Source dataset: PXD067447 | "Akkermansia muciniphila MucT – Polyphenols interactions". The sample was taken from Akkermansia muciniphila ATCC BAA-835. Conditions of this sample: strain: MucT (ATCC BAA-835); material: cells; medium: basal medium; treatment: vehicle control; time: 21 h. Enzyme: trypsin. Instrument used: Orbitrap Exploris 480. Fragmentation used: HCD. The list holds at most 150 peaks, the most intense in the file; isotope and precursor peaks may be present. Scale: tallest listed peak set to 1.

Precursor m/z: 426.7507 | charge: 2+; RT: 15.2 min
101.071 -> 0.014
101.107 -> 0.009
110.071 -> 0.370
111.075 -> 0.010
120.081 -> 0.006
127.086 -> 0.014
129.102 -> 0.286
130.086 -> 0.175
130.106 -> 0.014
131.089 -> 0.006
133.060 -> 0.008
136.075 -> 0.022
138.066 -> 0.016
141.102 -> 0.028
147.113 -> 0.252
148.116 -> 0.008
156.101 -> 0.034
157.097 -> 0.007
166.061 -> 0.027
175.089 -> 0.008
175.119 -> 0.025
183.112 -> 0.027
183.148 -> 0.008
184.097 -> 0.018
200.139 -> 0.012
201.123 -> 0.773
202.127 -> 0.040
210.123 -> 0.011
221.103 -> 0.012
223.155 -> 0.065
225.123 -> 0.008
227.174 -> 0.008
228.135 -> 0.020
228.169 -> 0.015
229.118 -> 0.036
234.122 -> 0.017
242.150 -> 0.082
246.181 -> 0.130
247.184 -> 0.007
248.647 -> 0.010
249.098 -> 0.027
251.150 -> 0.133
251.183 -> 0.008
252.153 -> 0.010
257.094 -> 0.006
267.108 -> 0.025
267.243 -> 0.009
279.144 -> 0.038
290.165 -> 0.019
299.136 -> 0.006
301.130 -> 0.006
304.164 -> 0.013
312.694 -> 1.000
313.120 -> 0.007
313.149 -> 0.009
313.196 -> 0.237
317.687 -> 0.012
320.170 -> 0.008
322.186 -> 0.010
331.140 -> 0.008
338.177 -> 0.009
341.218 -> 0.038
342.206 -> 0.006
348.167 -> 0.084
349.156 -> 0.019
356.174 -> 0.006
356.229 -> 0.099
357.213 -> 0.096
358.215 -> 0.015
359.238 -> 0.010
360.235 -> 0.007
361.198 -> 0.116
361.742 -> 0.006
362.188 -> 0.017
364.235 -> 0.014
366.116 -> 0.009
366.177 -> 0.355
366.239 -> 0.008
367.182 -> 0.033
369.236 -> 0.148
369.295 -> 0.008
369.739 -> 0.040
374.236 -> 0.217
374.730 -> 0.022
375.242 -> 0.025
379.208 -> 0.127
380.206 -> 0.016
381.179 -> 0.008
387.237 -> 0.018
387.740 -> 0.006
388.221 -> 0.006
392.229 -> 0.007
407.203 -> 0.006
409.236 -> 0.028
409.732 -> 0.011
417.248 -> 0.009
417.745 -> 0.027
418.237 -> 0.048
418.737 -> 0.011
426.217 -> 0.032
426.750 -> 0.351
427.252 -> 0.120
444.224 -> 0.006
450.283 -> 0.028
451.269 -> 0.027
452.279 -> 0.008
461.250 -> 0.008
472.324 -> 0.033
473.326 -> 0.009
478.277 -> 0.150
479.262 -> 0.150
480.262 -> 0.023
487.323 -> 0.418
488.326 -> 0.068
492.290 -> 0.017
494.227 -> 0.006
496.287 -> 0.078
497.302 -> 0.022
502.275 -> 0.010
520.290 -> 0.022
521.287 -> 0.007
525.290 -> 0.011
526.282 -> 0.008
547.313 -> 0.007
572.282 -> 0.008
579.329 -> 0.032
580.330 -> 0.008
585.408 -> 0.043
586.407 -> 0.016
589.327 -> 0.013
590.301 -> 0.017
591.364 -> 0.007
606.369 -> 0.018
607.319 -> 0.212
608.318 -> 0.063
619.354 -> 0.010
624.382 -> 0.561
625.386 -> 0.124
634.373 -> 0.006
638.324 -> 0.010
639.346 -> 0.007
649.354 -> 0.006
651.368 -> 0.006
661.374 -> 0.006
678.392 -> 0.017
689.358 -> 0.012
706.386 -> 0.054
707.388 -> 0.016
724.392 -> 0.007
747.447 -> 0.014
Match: DIHIQVK, very high
Theoretical neutral mass: 851.4865 Da; Mass error: +0.4 ppm; Explained intensity: 84%; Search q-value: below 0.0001; Protein match: Aspartate--tRNA(Asp/Asn) ligase (aspS, B2UKU7); Measured neutral mass: 851.487 Da
Peak identities:
312.694,y5(2+)
201.123,a2
624.382,y5
487.323,y4
110.071,H immonium
366.177,b3
426.750,p(2+)
129.102,y1-18
147.113,y1
313.196,y5(2+) isotope
374.236,y3
607.319,b5
130.086,y1-17
479.262,b4
478.277,internal HIQV
369.236,y6(2+)
251.150,internal IH
246.181,y2
379.208,internal HIQ
625.386,y5 isotope
427.252,p(2+) isotope
356.229,y3-18
357.213,y3-17
348.167,b3-18
242.150,internal IQ
488.326,y4 isotope
223.155,internal IH-28
608.318,b5 isotope
706.386,b6
418.237,p-17(2+)
202.127,a2 isotope
369.739,y6(2+) isotope
341.218,internal IQV
229.118,b2
367.182,b3 isotope
417.745,p-18(2+)
451.269,a4
375.242,y3 isotope
480.262,b4 isotope
228.135,internal QV
678.392,a6
492.290,internal IHIQ
707.388,b6 isotope
358.215,y3-17 isotope
228.169,y2-18
364.235,internal IHI
101.071,Q immonium
130.106,y1-18 isotope
304.164,b5(2+)
689.358,b6-17
200.139,internal QV-28
418.737,p-17(2+) isotope
111.075,H immonium isotope
252.153,internal IH isotope
101.107,K immonium
461.250,b4-18
148.116,y1 isotope
247.184,y2 isotope
131.089,y1-17 isotope